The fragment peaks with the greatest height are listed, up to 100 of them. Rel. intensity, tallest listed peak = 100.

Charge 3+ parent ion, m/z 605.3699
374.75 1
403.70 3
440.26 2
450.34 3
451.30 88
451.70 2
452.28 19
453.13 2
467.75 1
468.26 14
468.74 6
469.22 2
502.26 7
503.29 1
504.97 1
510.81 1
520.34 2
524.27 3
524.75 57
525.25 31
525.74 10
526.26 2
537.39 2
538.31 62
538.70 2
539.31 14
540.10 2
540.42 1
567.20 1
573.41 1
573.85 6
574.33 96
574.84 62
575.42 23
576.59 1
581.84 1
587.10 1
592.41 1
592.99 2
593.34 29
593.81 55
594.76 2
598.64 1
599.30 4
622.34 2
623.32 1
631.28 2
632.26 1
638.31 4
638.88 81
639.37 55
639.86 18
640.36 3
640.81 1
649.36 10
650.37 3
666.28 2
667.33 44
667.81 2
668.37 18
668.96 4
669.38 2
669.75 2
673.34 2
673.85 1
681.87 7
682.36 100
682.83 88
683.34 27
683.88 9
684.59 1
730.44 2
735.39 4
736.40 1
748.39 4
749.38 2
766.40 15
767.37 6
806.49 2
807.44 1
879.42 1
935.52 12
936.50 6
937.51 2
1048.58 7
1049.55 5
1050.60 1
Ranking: {"[TMTpro]-GFIIAEIVESK[TMTpro]": "98%"}
Molecular formula: C72[13C]14H142N14[15N]4O23
Error: +1.8 ppm
Matched intensity: 53%
Backbone bonds with an ion: 8 of 10
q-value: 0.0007
Peak labels: [(403.70, "b5^2+"), (451.30, "y1"), (468.26, "b6^2+"), (520.34, "y2-18"), (524.75, "b7^2+"), (538.31, "y2"), (574.33, "b8^2+"), (622.34, "b3"), (623.32, "b3 13C"), (638.88, "b9^2+"), (649.36, "y3-18"), (667.33, "y3"), (673.34, "b10-18^2+"), (682.36, "b10^2+"), (735.39, "b4"), (736.40, "b4 13C"), (748.39, "y4-18"), (749.38, "y4-18 13C"), (766.40, "y4"), (767.37, "y4 13C"), (935.52, "b6"), (936.50, "b6 13C"), (1048.58, "b7"), (1049.55, "b7 13C")]

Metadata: The sample was prepared from Macaca mulatta. The sample: run type: fraction series; material: seminal fluid; mixed conditions: pre-THC, moderate THC, heavy THC and post-discontinuation samples plus pooled reference. Peptides were generated by digestion with trypsin. Recorded on Orbitrap Fusion. The fragment scans are low resolution (about ±0.5 m/z).